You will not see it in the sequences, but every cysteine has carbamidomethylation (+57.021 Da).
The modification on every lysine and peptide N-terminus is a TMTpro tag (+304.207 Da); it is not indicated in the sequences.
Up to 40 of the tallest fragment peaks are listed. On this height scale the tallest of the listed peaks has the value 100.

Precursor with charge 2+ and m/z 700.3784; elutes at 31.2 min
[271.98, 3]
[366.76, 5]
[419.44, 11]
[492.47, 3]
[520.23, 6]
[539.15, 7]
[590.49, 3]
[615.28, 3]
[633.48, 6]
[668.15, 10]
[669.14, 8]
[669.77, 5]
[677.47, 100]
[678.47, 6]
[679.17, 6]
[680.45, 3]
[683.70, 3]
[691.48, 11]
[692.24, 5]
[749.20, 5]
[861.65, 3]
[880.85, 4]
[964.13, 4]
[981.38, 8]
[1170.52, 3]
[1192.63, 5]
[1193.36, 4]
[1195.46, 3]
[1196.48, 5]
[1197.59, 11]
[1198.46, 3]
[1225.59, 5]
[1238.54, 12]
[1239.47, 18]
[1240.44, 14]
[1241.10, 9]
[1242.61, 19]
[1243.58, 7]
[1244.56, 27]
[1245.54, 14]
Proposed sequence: NTIVT(fo)SYNR
Probability: 85%
Other contenders: none found
Modified residues: formylation on T5
Elemental formula: C54[13C]7H99N15[15N]2O20
Intensity explained: 23%
Cleavages seen: 6 of 8
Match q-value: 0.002
From protein: Aconitate hydratase, mitochondrial (Aco2, Q99KI0)
Residues: 466-474
Observed mass: 1398.742 Da
Stretches of unproven order: S6-N8
Assigned peaks: 271.98 is y2-NH3; 419.44 is b1; 520.23 is b2; 539.15 is y4; 615.28 is b3-H2O; 633.48 is b3; 668.15 is y5; 691.48 is prec-H2O 2+; 749.20 is y6-H2O; 861.65 is b5; 981.38 is y8; 1197.59 is a8; 1225.59 is b8

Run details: Source species: Mus musculus. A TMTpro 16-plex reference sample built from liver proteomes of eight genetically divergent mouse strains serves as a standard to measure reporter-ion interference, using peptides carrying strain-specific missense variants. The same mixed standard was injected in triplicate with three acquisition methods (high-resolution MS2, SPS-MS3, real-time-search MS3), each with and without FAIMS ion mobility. Experimental condition: material: liver; mixed channels: liver from 8 mouse strains (129S1/SvImJ, A/J, C57BL/6J, CAST/EiJ, NOD/ShiLtJ, NZO/HlLtJ, PWK/PhJ, WSB/EiJ). Digest: trypsin. The measurements used Orbitrap Eclipse as the mass spectrometer and CID for fragmentation. MS2 resolution: low (0.5 m/z tolerance).